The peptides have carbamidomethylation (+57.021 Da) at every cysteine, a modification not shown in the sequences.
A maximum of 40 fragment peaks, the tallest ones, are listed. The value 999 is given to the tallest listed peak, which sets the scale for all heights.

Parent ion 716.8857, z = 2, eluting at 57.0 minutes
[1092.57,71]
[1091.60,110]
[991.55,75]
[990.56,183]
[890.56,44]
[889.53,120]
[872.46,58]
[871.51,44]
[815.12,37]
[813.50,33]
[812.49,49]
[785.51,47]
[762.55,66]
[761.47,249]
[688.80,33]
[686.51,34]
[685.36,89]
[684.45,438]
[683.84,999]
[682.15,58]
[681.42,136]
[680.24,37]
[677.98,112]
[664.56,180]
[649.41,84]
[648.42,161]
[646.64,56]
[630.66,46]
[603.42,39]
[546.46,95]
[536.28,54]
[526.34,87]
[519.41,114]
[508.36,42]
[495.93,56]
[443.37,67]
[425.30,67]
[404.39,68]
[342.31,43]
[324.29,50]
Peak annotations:
- b3-H2O, 324.29
- b3, 342.31
- y3, 404.39
- b4-H2O, 425.30
- b4, 443.37
- y8^2, 495.93
- y4, 519.41
- b5-H2O, 526.34
- y9^2, 546.46
- y11^2, 646.64
- y5, 648.42
- y5 isotope, 649.41
- y6, 761.47
- y6 isotope, 762.55
- b7, 785.51
- y7-H2O, 871.51
- y7-NH3, 872.46
- y7, 889.53
- y7 isotope, 890.56
- y8, 990.56
- y8 isotope, 991.55
- y9, 1091.60
- y9 isotope, 1092.57
Rank 1: [+27.9949]-ISLTTQLEDTKR
Conf.: very likely, 90%
PTMs: formylation on the N-terminus
Monoisotopic mass: 1431.7569 Da
Precursor mass error: -0.1 ppm
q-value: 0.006
Observed mass: 1431.757 Da
Order taken from the database: S2-L3, T10-R12

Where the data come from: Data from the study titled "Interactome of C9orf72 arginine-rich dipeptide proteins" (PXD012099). Organism: Drosophila melanogaster. Sample conditions: material: brain (adult neurons); genotype: elavGS-driven polyPR (90-100 repeats) with GSTAP tag; treatment: bait: polyPR; extract: tandem affinity purification (GSTAP). Digestion enzyme: trypsin. Note that the data were acquired on LTQ Orbitrap Velos with CID fragmentation. Fragment m/z values are accurate only to about 0.5.